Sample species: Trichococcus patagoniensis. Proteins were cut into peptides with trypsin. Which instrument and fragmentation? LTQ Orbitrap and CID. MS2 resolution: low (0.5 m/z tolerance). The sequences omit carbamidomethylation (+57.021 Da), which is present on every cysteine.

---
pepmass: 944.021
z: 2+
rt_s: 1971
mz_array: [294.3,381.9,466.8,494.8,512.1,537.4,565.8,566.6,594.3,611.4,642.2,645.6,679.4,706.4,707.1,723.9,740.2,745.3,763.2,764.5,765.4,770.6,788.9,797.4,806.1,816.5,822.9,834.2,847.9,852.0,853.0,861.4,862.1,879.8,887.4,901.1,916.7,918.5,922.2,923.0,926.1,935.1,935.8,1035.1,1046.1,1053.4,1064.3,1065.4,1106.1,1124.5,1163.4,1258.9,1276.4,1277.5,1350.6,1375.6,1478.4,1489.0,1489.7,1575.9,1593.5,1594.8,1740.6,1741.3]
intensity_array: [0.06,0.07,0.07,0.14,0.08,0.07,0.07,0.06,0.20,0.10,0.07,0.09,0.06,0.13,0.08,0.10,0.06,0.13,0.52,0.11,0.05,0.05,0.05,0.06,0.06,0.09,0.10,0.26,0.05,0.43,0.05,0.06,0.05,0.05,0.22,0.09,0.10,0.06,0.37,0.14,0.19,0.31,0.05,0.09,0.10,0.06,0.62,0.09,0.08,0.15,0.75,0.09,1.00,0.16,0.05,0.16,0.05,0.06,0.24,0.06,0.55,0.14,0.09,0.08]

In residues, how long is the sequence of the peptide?
Length: 18 residues.

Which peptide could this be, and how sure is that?
LAGGVNVLVETAPEKDFK (0.99)

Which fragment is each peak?
y(11) 1276.4
y(10) 1163.4
y(9) 1064.3
b(16) 1593.5
y(6) 763.2
y(16)++ 852.0
parent-H2O++ 935.1
y(7) 834.2
y(13) 1489.7
y(17)++ 887.4
b(7)-NH3 594.3
y(12) 1375.6
y(11) M+1 1277.5
b(12) 1124.5
b(8)-H2O 706.4
y(13)++ or y(6)-H2O 745.3
b(7) 611.4
y(9) M+1 1065.4
b(17) 1740.6
b(6) 512.1
y(4) 537.4
b(11) 1053.4
y(8)-NH3 918.5
b(16)++ 797.4
y(12)-H2O++ 679.4
b(15) 1478.4
b(14) 1350.6

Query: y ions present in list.
y4, y6, y7, y9, y10, y11, y12, y13, y16 and y17.